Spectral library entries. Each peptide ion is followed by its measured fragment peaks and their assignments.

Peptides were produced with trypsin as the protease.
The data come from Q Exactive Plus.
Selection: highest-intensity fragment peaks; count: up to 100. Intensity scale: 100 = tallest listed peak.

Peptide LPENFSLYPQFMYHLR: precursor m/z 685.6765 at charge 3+
m/z: 143.118; Int: 3
m/z: 166.524; Int: 3
m/z: 175.119; Int: 8 y1
m/z: 183.149; Int: 13 a2
m/z: 198.124; Int: 12 internal PQ-CO
m/z: 201.124; Int: 4 internal SL
m/z: 211.144; Int: 5 b2
m/z: 226.118; Int: 55 internal PQ
m/z: 227.102; Int: 13 internal PE
m/z: 234.124; Int: 5 internal NF-CO
m/z: 239.096; Int: 4
m/z: 244.092; Int: 4 internal EN
m/z: 262.117; Int: 13 internal NF
m/z: 277.153; Int: 4 internal LY
m/z: 288.201; Int: 6 y2
m/z: 294.668; Int: 3 y4²⁺
m/z: 295.167; Int: 3
m/z: 340.189; Int: 4 b3
m/z: 341.146; Int: 32 internal PEN
m/z: 355.069; Int: 7
m/z: 359.028; Int: 5
m/z: 360.026; Int: 5
m/z: 373.187; Int: 7 internal PQF
m/z: 425.262; Int: 18 y3
m/z: 429.086; Int: 7
m/z: 430.088; Int: 13
m/z: 431.084; Int: 5
m/z: 433.719; Int: 4 y6²⁺
m/z: 488.213; Int: 21 internal PENF
m/z: 489.224; Int: 5
m/z: 523.252; Int: 5
m/z: 528.755; Int: 31
m/z: 546.277; Int: 60 y8²⁺
m/z: 575.248; Int: 5 internal PENFS
m/z: 588.323; Int: 46 y4
m/z: 601.295; Int: 11 b5
m/z: 627.805; Int: 7 y9²⁺
m/z: 642.313; Int: 4
m/z: 660.329; Int: 7 a6
m/z: 670.317; Int: 23 b6-H2O
m/z: 671.310; Int: 13 b6-NH3
m/z: 688.330; Int: 18 b6
m/z: 719.364; Int: 59 y5
m/z: 766.377; Int: 4
m/z: 773.419; Int: 13 a7
m/z: 783.403; Int: 6 b7-H2O
m/z: 784.398; Int: 14 b7-NH3
m/z: 801.411; Int: 16 b7
m/z: 834.369; Int: 13
m/z: 835.391; Int: 4
m/z: 851.389; Int: 13
m/z: 853.421; Int: 4
m/z: 866.430; Int: 97 y6
m/z: 866.584; Int: 5
m/z: 947.452; Int: 7 b8-NH3
m/z: 964.478; Int: 17 b8
m/z: 977.475; Int: 14 y7-NH3
m/z: 994.494; Int: 31 y7
m/z: 1074.528; Int: 13 y8-NH3
m/z: 1091.547; Int: 100 y8
m/z: 1254.604; Int: 12 y9
Confidence: 98%

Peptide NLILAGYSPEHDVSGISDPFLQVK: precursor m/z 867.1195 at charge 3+
m/z: 183.112; Int: 10 internal IS-H2O
m/z: 186.076; Int: 10
m/z: 199.107; Int: 11 internal PE-CO
m/z: 199.180; Int: 8 internal LI-CO
m/z: 200.139; Int: 92 a2
m/z: 200.157; Int: 4
m/z: 201.123; Int: 6 internal IS
m/z: 204.086; Int: 17
m/z: 227.102; Int: 25 internal PE
m/z: 227.122; Int: 3
m/z: 227.175; Int: 8 internal LI
m/z: 228.134; Int: 81 b2
m/z: 245.129; Int: 2 internal PF
m/z: 246.180; Int: 9 y2
m/z: 272.171; Int: 21
m/z: 282.181; Int: 9
m/z: 294.180; Int: 3
m/z: 298.139; Int: 3 internal ISD-H2O
m/z: 299.171; Int: 8
m/z: 310.138; Int: 2
m/z: 313.222; Int: 10 a3
m/z: 316.150; Int: 3 internal ISD
m/z: 323.206; Int: 4 b3-H2O
m/z: 324.191; Int: 7 b3-NH3
m/z: 341.218; Int: 100 b3
m/z: 356.229; Int: 3 y3-H2O
m/z: 357.212; Int: 7 y3-NH3
m/z: 367.234; Int: 4
m/z: 374.240; Int: 14 y3
m/z: 384.258; Int: 2
m/z: 395.189; Int: 3
m/z: 412.254; Int: 12
m/z: 432.200; Int: 12
m/z: 453.198; Int: 9
m/z: 454.302; Int: 16 b4
m/z: 479.188; Int: 3 internal PEHD
m/z: 486.270; Int: 7 internal PFLQ
m/z: 487.326; Int: 6 y4
m/z: 491.257; Int: 2
m/z: 497.342; Int: 3 a5
m/z: 508.310; Int: 3 b5-NH3
m/z: 520.272; Int: 4
m/z: 525.337; Int: 7 b5
m/z: 585.341; Int: 2 internal PFLQV
m/z: 604.251; Int: 4
m/z: 621.290; Int: 7
m/z: 665.286; Int: 3 internal PEHDVS
m/z: 731.443; Int: 89 y6
m/z: 746.365; Int: 6
m/z: 754.320; Int: 4
m/z: 771.401; Int: 8 y14²⁺
m/z: 786.304; Int: 2
m/z: 846.464; Int: 4 y7
m/z: 857.345; Int: 3
m/z: 875.952; Int: 2
m/z: 884.447; Int: 24 y16²⁺
m/z: 885.468; Int: 6
m/z: 885.945; Int: 3
m/z: 887.391; Int: 2
m/z: 922.418; Int: 3
m/z: 927.969; Int: 13 y17²⁺
m/z: 933.506; Int: 24 y8
m/z: 956.407; Int: 3
m/z: 957.440; Int: 2
m/z: 970.425; Int: 3
m/z: 972.422; Int: 3
m/z: 981.512; Int: 3
m/z: 1005.000; Int: 4
m/z: 1009.995; Int: 6
m/z: 1037.452; Int: 2
m/z: 1038.004; Int: 34 y19²⁺
m/z: 1065.015; Int: 3 y20-NH3²⁺
m/z: 1069.488; Int: 7
m/z: 1073.527; Int: 43 y20²⁺
m/z: 1103.607; Int: 10 y10
m/z: 1121.563; Int: 7 y21-NH3²⁺
m/z: 1130.066; Int: 50 y21²⁺
m/z: 1142.527; Int: 3
m/z: 1148.506; Int: 4
m/z: 1183.581; Int: 3
m/z: 1186.616; Int: 19 y22²⁺
m/z: 1187.108; Int: 35 y22²⁺ iso1
m/z: 1190.644; Int: 19 y11
m/z: 1213.547; Int: 6
m/z: 1214.574; Int: 3
m/z: 1215.591; Int: 6
m/z: 1289.705; Int: 8 y12
m/z: 1326.615; Int: 3
m/z: 1327.615; Int: 3
m/z: 1344.570; Int: 11
m/z: 1395.657; Int: 3
m/z: 1404.738; Int: 7 y13
m/z: 1415.604; Int: 13
m/z: 1441.666; Int: 3
m/z: 1528.686; Int: 15
m/z: 1541.790; Int: 3 y14
m/z: 1543.803; Int: 3
m/z: 1641.776; Int: 8
m/z: 1767.890; Int: 7 y16
m/z: 1772.805; Int: 3
Confidence: 99%